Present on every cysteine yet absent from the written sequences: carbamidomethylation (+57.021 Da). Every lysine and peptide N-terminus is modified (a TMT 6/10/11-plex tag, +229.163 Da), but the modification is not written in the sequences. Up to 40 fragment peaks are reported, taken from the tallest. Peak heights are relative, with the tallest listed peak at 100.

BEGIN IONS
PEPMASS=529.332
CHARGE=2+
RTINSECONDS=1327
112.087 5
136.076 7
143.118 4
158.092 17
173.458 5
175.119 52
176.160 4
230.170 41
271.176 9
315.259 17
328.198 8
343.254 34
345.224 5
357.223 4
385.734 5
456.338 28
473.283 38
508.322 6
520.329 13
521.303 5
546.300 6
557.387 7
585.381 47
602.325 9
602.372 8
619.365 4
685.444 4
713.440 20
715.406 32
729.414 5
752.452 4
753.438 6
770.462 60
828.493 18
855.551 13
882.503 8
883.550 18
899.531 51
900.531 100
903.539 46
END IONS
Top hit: LLEQGLR (prob. 98%)
Mods: only the fixed ones; Cleavages seen: 6 of 6; Precursor neutral mass: 1056.649 Da; Residues the ladder does not order: none
Assignments:
m/z 175.119: y1+
m/z 345.224: y3+
m/z 473.283: y4+
m/z 602.325: y5+
m/z 715.406: y6+
m/z 343.254: b1+
m/z 456.338: b2+
m/z 585.381: b3+
m/z 713.440: b4+
m/z 770.462: b5+
m/z 883.550: b6+
m/z 158.092: y1-NH3+
m/z 271.176: y2-NH3+
m/z 328.198: y3-NH3+
m/z 752.452: b5-H2O+
m/z 753.438: b5-NH3+
m/z 315.259: a1+
m/z 557.387: a3+
m/z 685.444: a4+
m/z 855.551: a6+
m/z 520.329: prec-H2O++
m/z 112.087: R-NH3 immonium
m/z 230.170: tag ion

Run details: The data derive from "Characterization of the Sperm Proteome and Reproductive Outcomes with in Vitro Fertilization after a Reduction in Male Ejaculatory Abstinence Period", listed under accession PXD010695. The sample was sourced from Homo sapiens. Conditions of this sample: material: sperm from semen; clinical group: normal. Cleavage enzyme: trypsin. Instrument: Orbitrap Fusion (fragmentation by HCD).